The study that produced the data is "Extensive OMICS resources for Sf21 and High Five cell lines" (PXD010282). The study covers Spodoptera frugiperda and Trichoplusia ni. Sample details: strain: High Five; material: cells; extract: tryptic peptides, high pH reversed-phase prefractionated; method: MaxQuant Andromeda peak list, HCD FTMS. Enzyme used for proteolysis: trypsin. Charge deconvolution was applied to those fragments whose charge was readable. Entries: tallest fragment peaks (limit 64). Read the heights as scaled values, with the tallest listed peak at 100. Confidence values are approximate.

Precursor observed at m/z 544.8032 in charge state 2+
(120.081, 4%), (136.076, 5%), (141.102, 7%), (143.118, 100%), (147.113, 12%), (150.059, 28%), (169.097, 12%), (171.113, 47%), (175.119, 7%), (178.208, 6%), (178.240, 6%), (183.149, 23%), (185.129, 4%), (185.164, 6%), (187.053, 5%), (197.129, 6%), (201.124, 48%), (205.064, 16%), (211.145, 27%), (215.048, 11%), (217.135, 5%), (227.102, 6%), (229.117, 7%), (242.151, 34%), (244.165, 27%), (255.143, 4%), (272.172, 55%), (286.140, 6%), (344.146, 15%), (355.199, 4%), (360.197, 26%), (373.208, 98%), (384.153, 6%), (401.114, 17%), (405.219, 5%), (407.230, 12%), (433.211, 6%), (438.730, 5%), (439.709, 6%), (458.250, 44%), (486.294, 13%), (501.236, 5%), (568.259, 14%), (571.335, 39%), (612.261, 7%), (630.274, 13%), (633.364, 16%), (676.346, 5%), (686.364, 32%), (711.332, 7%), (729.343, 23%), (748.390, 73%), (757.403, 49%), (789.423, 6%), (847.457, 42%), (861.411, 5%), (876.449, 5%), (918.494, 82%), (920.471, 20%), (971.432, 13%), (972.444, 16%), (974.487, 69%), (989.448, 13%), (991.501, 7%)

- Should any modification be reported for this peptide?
  None.

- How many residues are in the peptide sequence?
  10 residues in total.

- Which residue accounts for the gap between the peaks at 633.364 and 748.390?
  Gap: 115.026 | Match: aspartate (D) | Residue mass: 115.027

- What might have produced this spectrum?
  GIAVDFLPEK - near certain, 99%

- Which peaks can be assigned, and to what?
  120.081 [Imm-F], 143.118 [a2], 147.113 [y1], 171.113 [b2], 242.151 [b3], 286.140 [AVD internal], 355.199 [y3-H2O], 373.208 [y3], 433.211 [AVDF internal], 486.294 [y4], 633.364 [y5], 748.390 [y6], 847.457 [y7], 918.494 [y8]

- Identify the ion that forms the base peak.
  The signal at m/z 143.118 is annotated a2: the first 2 residues (GI), charge 1+, minus CO.

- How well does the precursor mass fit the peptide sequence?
  Theory gives m/z 544.8030; the error is then +0.4 ppm.

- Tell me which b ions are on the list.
  b2 and b3.

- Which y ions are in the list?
  y1, y3, y4, y5, y6, y7 and y8.